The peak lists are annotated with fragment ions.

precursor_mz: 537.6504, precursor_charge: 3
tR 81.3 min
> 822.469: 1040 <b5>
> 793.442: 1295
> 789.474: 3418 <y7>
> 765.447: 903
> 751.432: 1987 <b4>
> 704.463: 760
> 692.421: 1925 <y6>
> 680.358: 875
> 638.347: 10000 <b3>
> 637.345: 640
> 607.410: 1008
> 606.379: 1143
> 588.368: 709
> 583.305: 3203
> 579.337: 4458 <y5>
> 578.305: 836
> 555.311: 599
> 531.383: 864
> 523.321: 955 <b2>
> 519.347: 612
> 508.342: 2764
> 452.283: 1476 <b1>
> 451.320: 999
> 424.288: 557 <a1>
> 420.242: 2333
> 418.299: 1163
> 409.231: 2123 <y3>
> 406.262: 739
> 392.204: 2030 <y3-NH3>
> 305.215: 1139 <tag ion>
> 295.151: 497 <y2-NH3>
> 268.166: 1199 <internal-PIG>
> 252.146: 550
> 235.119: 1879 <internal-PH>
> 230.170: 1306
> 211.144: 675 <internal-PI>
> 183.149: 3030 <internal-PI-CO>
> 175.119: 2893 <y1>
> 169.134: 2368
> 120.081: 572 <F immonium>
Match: (+304.21)-FADLAPIGLPHR, probability 0.99
PTMs: a TMTpro tag on the N-terminus; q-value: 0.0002; Residues the ladder does not order: G8-L9, P10-H11
Looks chimeric with: (+304.21)-DYPLIPVGK(+304.21) (3+, m/z 537.33): y1 451.320, y2 508.342, b2 583.305, y3 607.410, b3 680.358, y4 704.463, b4 793.442

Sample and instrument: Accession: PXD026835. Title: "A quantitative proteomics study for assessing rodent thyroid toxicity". In terms of species, the sample is from Rattus norvegicus. Male Wistar rats were fed the direct thyroid toxicant propylthiouracil or the indirect toxicant phenytoin at two doses for 2 or 4 weeks, or 4 weeks plus 2 weeks recovery, with vehicle-diet controls, to study thyroid toxicity by multi-omics. Liver and thyroid proteomes were measured in TMTpro 16-plex mixes, each combining treatment groups, controls and a pooled reference. The runs here are the two fractions of one liver TMT mix. Experimental condition: strain: Wistar (RjHan:WI), male; material: liver; fraction: 1. Proteins were subjected to digestion with trypsin. The fragmentation method was HCD, and the measurements were made on Q Exactive HF.